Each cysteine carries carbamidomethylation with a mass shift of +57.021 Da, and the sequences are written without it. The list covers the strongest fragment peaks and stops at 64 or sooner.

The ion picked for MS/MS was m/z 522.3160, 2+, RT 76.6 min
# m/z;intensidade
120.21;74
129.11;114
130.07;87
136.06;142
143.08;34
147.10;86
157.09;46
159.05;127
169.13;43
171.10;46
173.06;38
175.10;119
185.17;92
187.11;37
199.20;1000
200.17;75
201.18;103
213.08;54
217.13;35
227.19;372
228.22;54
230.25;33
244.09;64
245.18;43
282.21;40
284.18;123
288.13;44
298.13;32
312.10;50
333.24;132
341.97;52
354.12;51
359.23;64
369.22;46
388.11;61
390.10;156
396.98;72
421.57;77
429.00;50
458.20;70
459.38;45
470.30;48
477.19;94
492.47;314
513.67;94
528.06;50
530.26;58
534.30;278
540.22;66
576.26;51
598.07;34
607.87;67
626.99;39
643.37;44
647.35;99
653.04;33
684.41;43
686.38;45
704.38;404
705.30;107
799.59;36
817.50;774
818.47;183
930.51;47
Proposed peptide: LILGIGSGWK
Match probability: 99%
Competing matches: n/a
Mods: none
Error: -0.1 ppm
Bonds covered: 9 of 9
Residues the ladder does not order: none
Marked peaks: 129.11 [y(1)-H2O], 147.10 [y(1)], 159.05 [imm. W], 199.20 [a(2)], 227.19 [b(2)], 333.24 [y(2)], 369.22 [a(4)], 390.10 [y(3)], 477.19 [y(4)], 534.30 [y(5)], 647.35 [y(6)], 686.38 [y(7)-H2O], 704.38 [y(7)], 705.30 [y(7) iso1], 817.50 [y(8)], 818.47 [y(8) iso1], 930.51 [y(9)]

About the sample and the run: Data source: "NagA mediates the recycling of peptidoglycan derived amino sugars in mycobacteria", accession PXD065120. Derived from Mycolicibacterium smegmatis. The sample: material: whole cells; medium: Middlebrook 7H9; time: mid-exponential phase (OD600 0.8); genotype: wild type. The protease used was trypsin. Acquired on Orbitrap Fusion. MS2 resolution: low (0.5 m/z tolerance).